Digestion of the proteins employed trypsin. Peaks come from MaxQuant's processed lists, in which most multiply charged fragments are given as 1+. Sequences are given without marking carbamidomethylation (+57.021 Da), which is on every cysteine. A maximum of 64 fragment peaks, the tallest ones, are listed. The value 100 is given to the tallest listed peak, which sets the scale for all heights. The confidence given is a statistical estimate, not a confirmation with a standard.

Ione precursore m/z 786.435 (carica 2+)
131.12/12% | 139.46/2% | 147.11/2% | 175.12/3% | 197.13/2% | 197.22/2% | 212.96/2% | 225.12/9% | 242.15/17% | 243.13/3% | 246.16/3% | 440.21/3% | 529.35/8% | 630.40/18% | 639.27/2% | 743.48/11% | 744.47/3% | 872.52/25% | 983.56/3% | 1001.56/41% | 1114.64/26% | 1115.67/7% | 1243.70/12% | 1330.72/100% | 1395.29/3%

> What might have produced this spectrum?
LQSELEELTGILAR, 99%

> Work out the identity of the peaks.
{"175.12": "y1", "225.12": "b2-NH3", "242.15": "b2", "246.16": "y2", "440.21": "b4-H2O", "529.35": "y5", "630.40": "y6", "743.48": "y7", "872.52": "y8", "983.56": "y9-H2O", "1001.56": "y9", "1114.64": "y10", "1243.70": "y11", "1330.72": "y12"}

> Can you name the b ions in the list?
b2.

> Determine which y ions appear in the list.
y1, y2, y5, y6, y7, y8, y9, y10, y11 and y12.